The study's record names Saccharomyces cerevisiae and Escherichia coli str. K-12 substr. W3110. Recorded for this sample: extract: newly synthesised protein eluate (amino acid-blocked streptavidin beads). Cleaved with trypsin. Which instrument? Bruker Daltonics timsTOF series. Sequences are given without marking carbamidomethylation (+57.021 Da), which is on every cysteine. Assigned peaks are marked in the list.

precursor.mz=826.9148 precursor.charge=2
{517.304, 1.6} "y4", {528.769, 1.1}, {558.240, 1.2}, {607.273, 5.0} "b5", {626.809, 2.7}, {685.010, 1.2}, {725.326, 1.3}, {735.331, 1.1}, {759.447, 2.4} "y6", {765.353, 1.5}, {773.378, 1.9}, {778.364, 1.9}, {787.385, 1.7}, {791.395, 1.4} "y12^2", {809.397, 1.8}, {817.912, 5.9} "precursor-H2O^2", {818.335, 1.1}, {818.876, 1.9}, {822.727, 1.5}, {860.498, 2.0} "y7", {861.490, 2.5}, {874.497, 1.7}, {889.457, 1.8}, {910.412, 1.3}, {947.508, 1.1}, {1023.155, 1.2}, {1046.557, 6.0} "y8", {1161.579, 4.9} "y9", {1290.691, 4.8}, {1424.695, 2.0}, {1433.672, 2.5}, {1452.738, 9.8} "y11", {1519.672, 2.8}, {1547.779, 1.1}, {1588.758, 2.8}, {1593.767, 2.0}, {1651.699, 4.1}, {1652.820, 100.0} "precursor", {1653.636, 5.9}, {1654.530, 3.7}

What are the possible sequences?
AEYKDWTIEQITR (very high, 99%)

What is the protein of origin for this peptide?
Tryptophanase (tnaA, Q8XB34, Escherichia coli), residues 243 to 255.

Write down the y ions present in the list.
y4, y6, y7, y8, y9, y11 and y12.